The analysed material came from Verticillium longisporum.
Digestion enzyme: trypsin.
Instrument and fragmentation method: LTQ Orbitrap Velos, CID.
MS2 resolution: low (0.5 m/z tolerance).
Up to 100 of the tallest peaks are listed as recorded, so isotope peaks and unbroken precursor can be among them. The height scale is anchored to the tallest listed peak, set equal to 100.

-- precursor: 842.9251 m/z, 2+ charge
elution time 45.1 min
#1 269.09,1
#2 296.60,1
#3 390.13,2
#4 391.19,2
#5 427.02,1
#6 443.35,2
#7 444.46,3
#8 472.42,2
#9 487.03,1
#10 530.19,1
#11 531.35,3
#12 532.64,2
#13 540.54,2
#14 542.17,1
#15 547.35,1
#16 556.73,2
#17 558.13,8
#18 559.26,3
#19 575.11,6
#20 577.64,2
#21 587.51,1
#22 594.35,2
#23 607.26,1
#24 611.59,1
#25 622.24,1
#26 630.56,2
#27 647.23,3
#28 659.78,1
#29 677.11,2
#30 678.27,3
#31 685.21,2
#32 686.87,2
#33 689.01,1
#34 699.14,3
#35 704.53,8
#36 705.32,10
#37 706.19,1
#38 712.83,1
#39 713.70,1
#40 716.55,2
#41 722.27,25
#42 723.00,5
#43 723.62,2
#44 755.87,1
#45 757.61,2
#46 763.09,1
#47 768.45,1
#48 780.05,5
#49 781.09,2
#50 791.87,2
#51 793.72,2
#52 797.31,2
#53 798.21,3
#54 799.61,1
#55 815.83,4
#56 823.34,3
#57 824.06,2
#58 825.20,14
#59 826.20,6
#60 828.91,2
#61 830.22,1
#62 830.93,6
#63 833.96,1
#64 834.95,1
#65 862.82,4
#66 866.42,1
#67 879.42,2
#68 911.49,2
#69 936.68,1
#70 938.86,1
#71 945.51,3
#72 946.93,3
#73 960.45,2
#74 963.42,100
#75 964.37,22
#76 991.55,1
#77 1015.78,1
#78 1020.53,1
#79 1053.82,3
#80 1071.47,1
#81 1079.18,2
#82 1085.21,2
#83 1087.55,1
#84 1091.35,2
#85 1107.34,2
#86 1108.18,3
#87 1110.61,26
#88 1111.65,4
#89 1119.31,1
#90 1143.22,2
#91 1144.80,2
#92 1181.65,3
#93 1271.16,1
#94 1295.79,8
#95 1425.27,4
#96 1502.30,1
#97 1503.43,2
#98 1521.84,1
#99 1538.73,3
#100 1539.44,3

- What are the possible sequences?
  LFENAFPSTTDTTIK
Assignment confidence: secure

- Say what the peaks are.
  963.42 y9 | 1110.61 y10 | 722.27 b6 | 964.37 y9 13C | 705.32 b6-NH3 | 1295.79 y12 | 558.13 b5-NH3 | 575.11 b5 | 1111.65 y10 13C | 945.51 y9-H2O | 1181.65 y11 | 678.27 y6 | 1538.73 b14 | 390.13 b3 | 706.19 b6-NH3 13C